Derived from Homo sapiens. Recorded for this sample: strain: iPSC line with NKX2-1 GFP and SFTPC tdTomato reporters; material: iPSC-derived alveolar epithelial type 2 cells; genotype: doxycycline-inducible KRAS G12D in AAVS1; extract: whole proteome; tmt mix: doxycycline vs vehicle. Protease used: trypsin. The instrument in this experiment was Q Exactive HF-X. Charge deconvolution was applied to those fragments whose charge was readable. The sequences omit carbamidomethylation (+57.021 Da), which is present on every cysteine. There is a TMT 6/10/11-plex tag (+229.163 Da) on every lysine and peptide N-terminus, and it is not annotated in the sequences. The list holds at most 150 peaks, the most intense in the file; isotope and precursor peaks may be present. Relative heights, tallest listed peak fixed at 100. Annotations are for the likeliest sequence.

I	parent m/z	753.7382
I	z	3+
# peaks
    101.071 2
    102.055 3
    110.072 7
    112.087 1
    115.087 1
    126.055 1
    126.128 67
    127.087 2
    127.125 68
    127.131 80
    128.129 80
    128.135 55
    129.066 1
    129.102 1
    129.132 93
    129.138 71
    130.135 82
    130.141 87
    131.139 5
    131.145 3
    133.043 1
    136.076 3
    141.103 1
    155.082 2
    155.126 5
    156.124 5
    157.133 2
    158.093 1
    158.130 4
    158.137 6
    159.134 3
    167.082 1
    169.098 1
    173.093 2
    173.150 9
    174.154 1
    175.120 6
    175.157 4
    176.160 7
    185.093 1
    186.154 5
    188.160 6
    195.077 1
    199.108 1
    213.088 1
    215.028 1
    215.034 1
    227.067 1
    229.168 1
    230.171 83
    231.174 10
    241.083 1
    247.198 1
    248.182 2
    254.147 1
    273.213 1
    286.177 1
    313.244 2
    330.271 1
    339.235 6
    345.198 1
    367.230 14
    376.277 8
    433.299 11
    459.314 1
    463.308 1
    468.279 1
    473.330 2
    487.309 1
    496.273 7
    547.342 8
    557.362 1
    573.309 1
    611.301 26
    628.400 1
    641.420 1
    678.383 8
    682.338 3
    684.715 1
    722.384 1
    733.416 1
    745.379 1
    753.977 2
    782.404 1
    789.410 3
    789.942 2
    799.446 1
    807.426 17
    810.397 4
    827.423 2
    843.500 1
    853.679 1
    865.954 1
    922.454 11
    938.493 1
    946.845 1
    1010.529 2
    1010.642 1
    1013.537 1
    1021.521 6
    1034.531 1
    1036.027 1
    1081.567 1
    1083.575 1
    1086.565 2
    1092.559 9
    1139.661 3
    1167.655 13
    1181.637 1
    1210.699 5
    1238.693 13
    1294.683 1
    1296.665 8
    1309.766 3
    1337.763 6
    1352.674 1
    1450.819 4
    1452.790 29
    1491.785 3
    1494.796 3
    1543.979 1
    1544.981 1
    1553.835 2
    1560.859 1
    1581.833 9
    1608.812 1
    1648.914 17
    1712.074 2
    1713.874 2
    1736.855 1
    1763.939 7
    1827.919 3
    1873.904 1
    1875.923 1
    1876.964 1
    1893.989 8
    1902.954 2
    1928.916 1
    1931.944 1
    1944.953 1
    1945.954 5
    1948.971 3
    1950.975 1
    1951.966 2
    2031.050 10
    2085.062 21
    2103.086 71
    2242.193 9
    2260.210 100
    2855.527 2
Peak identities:
- 376.277: y1
- 433.299: y2
- 547.342: y3
- 678.383: y4
- 807.426: y5
- 922.454: y6
- 1021.521: y7
- 1092.559: y8
- 1648.914: y11
- 1763.939: y12
- 367.230: b1
- 496.273: b2
- 611.301: b3
- 682.338: b4
- 810.397: b5
- 1167.655: b6
- 1238.693: b7
- 1337.763: b8
- 1452.790: b9
- 1581.833: b10
- 789.410: y5-H2O
- 1560.859: y10-NH3
- 339.235: a1
- 468.279: a2
- 782.404: a5
- 1139.661: a6
- 1210.699: a7
- 1309.766: a8
- 1553.835: a10
- 557.362: AQK internal
- 628.400: AQKA internal
- 101.071: immonium Q
- 102.055: immonium E
- 110.072: immonium H
- 230.171: intact tag
- 126.128: reporter
- 127.125: reporter
- 127.131: reporter
- 128.129: reporter
- 128.135: reporter
- 129.132: reporter
- 129.138: reporter
- 130.135: reporter
- 130.141: reporter
- 131.139: reporter
- 131.145: reporter
- 231.174: intact tag isotope
First choice: HEDAQKAVDEMNGK
Estimated confidence: 99%
Not ruled out: none
Modifications: only the fixed ones
Calculated mass: 2258.1934 Da
Error: -0.3 ppm
Backbone bonds with an ion: 13 of 13